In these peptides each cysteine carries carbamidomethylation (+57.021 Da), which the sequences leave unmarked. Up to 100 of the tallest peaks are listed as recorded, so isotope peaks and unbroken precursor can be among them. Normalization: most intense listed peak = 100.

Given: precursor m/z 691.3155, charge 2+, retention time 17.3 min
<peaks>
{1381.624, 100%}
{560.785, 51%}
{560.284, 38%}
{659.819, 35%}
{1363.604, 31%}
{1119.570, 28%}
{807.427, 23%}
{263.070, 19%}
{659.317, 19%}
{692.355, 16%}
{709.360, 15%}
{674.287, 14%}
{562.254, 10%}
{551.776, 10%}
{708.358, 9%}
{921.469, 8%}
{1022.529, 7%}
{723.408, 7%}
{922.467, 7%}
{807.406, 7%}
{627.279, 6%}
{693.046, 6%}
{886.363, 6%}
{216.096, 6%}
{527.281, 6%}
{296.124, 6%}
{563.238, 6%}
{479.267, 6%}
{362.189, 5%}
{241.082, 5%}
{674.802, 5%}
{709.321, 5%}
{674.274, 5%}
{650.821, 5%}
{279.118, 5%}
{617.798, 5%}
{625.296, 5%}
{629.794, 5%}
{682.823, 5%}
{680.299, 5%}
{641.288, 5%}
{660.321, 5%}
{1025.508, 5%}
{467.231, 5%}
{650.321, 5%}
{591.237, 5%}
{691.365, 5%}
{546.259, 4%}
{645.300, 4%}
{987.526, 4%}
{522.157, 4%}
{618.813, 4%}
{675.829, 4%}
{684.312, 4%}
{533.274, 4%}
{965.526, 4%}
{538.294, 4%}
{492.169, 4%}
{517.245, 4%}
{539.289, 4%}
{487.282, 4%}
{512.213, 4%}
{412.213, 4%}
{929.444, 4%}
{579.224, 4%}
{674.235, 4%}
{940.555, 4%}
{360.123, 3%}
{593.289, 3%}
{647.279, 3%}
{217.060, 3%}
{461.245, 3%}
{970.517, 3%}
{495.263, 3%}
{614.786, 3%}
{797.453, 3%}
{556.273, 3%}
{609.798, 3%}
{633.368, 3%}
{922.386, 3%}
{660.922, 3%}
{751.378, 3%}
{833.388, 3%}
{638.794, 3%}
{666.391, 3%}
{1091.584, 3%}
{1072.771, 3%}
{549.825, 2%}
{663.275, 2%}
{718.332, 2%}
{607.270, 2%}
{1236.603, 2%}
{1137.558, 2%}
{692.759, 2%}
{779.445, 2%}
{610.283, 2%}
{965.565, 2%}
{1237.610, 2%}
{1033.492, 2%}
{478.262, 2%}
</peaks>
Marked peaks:
  478.26 y3
  708.36 y5
  807.43 y6
  921.47 y7
  461.25 y7²⁺
  1022.53 y8
  1119.57 y9
  560.28 y9²⁺
  617.80 y10²⁺
  263.07 b2
  360.12 b3
  674.29 b6
  551.78 y9-NH3²⁺
  296.12 b3-CH4SO
  610.28 b6-CH4SO
  886.36 b8-H2O
  659.32 p-CH4SO²⁺
  1381.62 p
  562.25 internal TEW[Dioxidation]L
  560.79 y9²⁺ M+1
  922.47 y7 M+1
Putative peptide: M[Oxidation]DPTNVTEW[Dioxidation]LK
Match confidence: 85%
Calculated mass: 1380.6231 Da
Error: -4.8 ppm
Intensity explained: 48%
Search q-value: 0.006
Species: Akkermansia muciniphila
Neutral mass: 1380.616 Da

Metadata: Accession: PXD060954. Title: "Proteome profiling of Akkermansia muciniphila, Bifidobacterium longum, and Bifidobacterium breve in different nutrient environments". The sample was obtained from Akkermansia muciniphila ATCC BAA-835. Sample conditions: strain: ATCC BAA-835; treatment: monoculture; medium: BHI base medium; material: cell pellet; time: 24 h. The proteins were cleaved with trypsin. Analysis was carried out on timsTOF Pro.